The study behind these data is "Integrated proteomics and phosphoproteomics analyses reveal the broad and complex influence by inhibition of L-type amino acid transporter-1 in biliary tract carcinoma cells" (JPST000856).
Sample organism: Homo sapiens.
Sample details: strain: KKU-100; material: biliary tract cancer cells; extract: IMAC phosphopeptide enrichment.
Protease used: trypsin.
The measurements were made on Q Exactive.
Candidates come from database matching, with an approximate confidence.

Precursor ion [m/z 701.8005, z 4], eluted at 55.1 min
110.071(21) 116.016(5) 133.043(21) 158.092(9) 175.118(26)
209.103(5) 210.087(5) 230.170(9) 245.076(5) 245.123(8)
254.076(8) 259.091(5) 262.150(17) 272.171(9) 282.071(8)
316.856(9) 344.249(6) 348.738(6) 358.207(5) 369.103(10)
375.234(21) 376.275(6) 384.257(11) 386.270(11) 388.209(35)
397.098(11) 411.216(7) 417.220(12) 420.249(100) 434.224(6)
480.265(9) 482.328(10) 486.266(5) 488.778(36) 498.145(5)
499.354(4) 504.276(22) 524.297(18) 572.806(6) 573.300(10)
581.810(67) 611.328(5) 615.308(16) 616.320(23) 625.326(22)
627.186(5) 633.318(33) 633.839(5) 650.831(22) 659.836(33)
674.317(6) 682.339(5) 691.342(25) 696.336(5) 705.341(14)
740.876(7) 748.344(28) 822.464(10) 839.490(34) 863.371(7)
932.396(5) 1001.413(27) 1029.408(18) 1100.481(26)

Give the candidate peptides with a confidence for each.
(tmt)-RLPQDHADSC(cam)VVS(ph)S(ph)DDEELSR
P(correct): 0.90
Next best: (tmt)-RLPQDHADS(ph)C(cam)VVSS(ph)DDEELSR, 0.05

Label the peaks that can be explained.
y1: 175.12
y2: 262.15
y3: 375.23
y4: 504.28
y5: 633.32
y6: 748.34
y7: 863.37
b1: 386.27
b2: 499.35
b5: 839.49
b5^2+: 420.25
b6^2+: 488.78
b7^2+: 524.30
b8^2+: 581.81
b8^3+: 388.21
b9^2+: 625.33
b9^3+: 417.22
b10^2+: 705.34
y1-17: 158.09
y2-17: 245.12
y3-17: 358.21
y4-18: 486.27
y5-18: 615.31
y8-98: 932.40
b2-17: 482.33
b5-17: 822.46
b6-17^2+: 480.27
b8-18^2+: 572.81
b8-17^2+: 573.30
b9-18^2+: 616.32
b10-18^2+: 696.34
internal HA: 209.10
internal DE: 245.08
internal EE: 259.09
imm(H): 110.07
imm(C(cam)): 133.04
intact tag: 230.17

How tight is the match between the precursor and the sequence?
+0.2 ppm, based on a calculated m/z of 701.8004.